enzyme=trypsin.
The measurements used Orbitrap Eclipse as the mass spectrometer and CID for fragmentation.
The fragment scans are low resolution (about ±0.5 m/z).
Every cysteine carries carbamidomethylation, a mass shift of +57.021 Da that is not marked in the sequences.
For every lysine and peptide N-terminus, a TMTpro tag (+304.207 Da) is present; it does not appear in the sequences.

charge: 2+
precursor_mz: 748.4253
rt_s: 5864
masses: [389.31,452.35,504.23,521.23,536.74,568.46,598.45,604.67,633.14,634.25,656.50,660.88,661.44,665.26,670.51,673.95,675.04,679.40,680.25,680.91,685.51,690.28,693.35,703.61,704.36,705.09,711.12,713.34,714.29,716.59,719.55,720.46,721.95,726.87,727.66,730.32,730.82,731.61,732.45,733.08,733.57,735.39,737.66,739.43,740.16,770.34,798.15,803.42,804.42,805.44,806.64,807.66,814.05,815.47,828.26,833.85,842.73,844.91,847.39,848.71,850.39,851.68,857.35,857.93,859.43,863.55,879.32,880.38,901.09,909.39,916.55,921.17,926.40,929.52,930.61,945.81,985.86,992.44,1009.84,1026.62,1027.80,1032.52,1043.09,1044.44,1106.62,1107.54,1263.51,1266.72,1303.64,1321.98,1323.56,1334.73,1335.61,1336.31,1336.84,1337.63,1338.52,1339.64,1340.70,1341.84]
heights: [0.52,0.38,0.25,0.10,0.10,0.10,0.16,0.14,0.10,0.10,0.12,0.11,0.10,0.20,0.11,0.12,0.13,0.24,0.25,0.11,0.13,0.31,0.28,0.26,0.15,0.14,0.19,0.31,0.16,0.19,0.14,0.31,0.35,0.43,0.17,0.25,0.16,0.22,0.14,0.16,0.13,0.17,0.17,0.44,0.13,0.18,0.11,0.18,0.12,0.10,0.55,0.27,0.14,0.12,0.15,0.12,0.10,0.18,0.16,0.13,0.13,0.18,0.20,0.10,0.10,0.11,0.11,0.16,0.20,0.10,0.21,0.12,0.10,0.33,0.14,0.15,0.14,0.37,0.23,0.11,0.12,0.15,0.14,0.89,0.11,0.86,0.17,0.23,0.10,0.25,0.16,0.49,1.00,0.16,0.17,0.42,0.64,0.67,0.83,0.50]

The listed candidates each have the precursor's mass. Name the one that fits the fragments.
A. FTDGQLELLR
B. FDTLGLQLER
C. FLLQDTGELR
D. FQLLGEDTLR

D: FQLLGEDTLR. Matched b and y ions stand at 4 for A, 5 for B, 6 for C and 14 for D.

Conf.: 0.99
Fragment annotation: [(389.31, "y3"), (504.23, "y4"), (633.14, "y5"), (690.28, "y6"), (803.42, "y7"), (916.55, "y8"), (1044.44, "y9"), (452.35, "b1"), (693.35, "b3"), (806.64, "b4"), (863.55, "b5"), (992.44, "b6"), (1107.54, "b7"), (1303.64, "b9-H2O"), (665.26, "a3"), (739.43, "precursor-H2O^2"), (804.42, "y7 M+1"), (807.66, "b4 M+1")]